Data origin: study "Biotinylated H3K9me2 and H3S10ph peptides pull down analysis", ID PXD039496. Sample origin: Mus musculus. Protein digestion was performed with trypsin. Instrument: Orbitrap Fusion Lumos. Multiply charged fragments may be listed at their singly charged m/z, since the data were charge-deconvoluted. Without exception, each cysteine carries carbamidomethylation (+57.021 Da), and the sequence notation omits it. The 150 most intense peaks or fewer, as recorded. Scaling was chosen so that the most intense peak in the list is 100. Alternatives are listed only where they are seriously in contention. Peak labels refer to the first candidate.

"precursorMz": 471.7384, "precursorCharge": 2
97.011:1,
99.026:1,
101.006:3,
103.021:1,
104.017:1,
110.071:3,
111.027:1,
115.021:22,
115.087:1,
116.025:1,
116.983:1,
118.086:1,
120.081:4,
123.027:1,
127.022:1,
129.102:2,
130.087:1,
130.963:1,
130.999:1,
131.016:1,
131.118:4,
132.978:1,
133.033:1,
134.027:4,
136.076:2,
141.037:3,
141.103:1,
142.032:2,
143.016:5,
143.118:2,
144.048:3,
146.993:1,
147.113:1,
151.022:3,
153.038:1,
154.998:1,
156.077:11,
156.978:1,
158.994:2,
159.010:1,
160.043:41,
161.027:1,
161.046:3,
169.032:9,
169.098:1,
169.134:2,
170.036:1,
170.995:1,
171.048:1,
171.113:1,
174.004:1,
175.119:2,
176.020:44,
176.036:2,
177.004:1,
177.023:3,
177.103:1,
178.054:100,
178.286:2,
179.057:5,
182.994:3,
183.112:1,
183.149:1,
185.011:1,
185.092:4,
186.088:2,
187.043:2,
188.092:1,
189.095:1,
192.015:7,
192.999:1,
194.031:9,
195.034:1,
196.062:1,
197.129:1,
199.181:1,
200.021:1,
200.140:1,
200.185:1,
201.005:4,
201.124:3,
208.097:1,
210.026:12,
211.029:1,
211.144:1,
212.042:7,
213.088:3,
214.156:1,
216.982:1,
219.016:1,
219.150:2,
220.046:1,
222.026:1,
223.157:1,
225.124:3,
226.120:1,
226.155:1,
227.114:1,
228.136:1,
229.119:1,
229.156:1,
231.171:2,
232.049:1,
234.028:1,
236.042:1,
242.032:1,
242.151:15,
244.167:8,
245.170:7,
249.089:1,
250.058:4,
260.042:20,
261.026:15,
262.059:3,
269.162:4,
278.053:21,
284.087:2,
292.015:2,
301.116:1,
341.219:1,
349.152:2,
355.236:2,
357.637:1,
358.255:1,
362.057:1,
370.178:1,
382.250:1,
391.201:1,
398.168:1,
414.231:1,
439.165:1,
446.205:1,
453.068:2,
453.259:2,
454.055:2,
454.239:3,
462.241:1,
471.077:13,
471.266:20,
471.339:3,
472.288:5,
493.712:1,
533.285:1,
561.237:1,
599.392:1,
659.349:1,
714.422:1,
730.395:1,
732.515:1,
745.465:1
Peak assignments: 156.077 y1, 185.092 a2, 269.162 y2, 213.088 b2, 110.071 Imm-H, 136.076 Imm-Y, 659.349 y5, 414.231 y7²⁺, 382.250 y3, 730.395 y6, 561.237 b5, 398.168 b4
First choice: DPANYILH (likely)
Measured neutral mass: 941.462 Da